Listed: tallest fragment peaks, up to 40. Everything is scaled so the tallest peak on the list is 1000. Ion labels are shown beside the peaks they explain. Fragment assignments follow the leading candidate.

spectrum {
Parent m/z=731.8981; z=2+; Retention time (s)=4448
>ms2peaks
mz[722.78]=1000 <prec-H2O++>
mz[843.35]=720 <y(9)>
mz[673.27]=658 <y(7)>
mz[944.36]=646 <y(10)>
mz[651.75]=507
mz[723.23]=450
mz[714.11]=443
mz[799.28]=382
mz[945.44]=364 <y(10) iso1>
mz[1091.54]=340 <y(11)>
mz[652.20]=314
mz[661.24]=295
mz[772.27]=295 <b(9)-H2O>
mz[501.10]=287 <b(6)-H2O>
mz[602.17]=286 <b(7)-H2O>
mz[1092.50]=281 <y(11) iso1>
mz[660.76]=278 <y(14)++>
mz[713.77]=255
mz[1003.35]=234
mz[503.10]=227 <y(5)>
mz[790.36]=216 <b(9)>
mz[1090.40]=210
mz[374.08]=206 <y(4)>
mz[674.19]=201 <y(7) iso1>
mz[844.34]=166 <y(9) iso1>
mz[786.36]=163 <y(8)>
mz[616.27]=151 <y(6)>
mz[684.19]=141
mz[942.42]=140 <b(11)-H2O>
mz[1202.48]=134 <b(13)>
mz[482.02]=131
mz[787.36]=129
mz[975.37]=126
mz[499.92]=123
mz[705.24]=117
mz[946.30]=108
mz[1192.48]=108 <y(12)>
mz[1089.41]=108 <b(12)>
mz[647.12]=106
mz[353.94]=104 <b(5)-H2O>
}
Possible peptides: {"AAAGTFTGLGLELGGK": "high, 99%"}
Elemental formula: C65H107N17O21; Mass error: -0.7 ppm; Share of listed intensity explained: 63%; Bond coverage: 11 of 15; Neutral mass: 1461.782 Da

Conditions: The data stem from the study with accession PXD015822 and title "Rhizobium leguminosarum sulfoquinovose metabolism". Sample origin: Rhizobium cf. leguminosarum. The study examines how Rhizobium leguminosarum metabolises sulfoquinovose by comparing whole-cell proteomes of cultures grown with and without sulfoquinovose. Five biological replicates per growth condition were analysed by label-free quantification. Proteins were digested with trypsin. These are CID spectra acquired on LTQ Orbitrap Elite. Expect fragment mass errors of up to 0.5 m/z.